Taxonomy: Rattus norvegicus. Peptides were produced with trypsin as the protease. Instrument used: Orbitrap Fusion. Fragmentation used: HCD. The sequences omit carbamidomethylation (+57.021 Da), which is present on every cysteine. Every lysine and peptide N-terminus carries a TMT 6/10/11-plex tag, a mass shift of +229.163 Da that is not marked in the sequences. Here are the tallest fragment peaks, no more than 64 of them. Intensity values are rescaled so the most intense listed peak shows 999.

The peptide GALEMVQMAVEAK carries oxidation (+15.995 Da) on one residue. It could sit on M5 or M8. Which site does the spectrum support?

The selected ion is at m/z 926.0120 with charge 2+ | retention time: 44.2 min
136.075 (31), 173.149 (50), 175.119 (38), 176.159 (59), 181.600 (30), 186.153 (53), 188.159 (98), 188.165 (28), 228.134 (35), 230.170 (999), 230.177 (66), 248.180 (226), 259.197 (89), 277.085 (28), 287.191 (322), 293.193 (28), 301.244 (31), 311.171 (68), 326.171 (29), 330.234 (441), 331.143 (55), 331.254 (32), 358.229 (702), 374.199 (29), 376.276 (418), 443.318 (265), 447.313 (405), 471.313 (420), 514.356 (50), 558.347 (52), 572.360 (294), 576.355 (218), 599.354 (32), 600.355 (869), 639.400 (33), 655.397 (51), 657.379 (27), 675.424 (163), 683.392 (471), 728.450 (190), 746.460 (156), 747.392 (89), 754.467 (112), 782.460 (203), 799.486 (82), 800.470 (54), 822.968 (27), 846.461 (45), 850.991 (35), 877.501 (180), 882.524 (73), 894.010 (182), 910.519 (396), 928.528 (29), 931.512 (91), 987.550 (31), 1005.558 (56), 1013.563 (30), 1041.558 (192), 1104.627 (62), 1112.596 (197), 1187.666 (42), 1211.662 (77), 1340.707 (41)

Site = M5; peptide = GALEM(+15.99)VQMAVEAK. The ions y6 at 877.501, y7 at 1005.558 and y8 at 1104.627 fit M5 and not M8.

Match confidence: very high, 99%
Labelled peaks: y1 (376.276) | y2 (447.313) | y3 (576.355) | y4 (675.424) | y5 (746.460) | y6 (877.501) | y7 (1005.558) | y8 (1104.627) | b1 (287.191) | b2 (358.229) | b3 (471.313) | b4 (600.355) | b5 (747.392) | b6 (846.461) | y3-18 (558.347) | y5-18 (728.450) | y7-18 (987.550) | y9-64 (1187.666) | b5-64 (683.392) | b6-64 (782.460) | b7-64 (910.519) | b8-64 (1041.558) | b9-64 (1112.596) | b10-64 (1211.662) | b11-64 (1340.707) | a1 (259.197) | a2 (330.234) | a3 (443.318) | a4 (572.360) | parent-64^2 (894.010) | int VQ (228.134) | int EM(+15.99) (277.085) | int QMA (331.143) | intact tag (230.170)